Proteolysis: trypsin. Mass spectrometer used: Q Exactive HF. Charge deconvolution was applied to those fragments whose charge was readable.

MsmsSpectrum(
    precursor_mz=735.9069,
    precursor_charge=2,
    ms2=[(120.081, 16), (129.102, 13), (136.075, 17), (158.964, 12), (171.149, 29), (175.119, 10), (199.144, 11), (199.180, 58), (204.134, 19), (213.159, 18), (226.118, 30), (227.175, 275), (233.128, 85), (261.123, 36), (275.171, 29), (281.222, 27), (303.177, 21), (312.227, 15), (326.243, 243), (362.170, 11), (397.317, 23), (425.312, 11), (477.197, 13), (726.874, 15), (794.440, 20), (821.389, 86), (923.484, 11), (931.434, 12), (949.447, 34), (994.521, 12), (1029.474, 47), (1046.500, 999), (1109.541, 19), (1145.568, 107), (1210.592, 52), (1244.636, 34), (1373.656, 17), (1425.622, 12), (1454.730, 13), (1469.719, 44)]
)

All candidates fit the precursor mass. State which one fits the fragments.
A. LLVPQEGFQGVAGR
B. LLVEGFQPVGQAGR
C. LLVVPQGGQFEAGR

The answer is C, LLVVPQGGQFEAGR.

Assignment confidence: confident, 99%
Peaks accounted for:
mz,ion
175.119,y1 +R
303.177,y3 +AG
821.389,y8
949.447,y9 +Q
1046.500,y10 +P
1145.568,y11 +V
1244.636,y12 +V
227.175,b2 +LL
326.243,b3 +V
425.312,b4 +V
931.434,y9-H2O
1029.474,y10-NH3
199.180,a2
397.317,a4
171.149,internal VV-CO
199.144,internal VV
213.159,internal LV
226.118,internal PQ
312.227,internal LVV
120.081,imm(F)